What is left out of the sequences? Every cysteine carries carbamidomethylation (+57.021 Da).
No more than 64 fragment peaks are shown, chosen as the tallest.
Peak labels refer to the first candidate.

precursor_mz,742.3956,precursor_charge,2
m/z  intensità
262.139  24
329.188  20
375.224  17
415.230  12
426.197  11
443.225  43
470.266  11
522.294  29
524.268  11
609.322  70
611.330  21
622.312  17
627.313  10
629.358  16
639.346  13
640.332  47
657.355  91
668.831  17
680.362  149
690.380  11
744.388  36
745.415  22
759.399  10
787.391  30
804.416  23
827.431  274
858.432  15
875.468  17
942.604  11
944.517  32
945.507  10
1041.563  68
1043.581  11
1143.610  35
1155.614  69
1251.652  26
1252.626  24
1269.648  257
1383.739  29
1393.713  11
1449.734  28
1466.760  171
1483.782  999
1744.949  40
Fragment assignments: 262.139 y2 +DK | 375.224 y3 +I | 522.294 y4 +F | 609.322 y5 +S | 680.362 y6 +A | 827.431 y7 +F | 1041.563 y8 +K[hydroxyisobutyryl] | 1155.614 y9 +N | 1269.648 y10 +N | 329.188 b3 +TLN | 443.225 b4 +N | 657.355 b5 +K[hydroxyisobutyryl] | 804.416 b6 +F | 875.468 b7 +A | 1251.652 y10-H2O | 1252.626 y10-NH3 | 426.197 b4-NH3 | 639.346 b5-H2O | 640.332 b5-NH3 | 787.391 b6-NH3 | 858.432 b7-NH3 | 415.230 a4 | 629.358 a5 | 1483.782 precursor
What it could be:
1. TLNNK[hydroxyisobutyryl]FASFIDK 90%
PTMs: hydroxyisobutyrylation on K5; Formula: C68H106N16O21; Calculated monoisotopic mass: 1482.7718 Da; Explained intensity: 81%; Bond coverage: 9 of 11; Neutral mass: 1482.777 Da

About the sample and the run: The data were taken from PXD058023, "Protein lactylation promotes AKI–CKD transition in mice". The sample is from Mus musculus. Conditions of this sample: material: kidney. Proteolysis: trypsin. Instrument: timsTOF Pro. These are deconvoluted peaks, so an ion of higher charge, the precursor included, can appear at its 1+ m/z.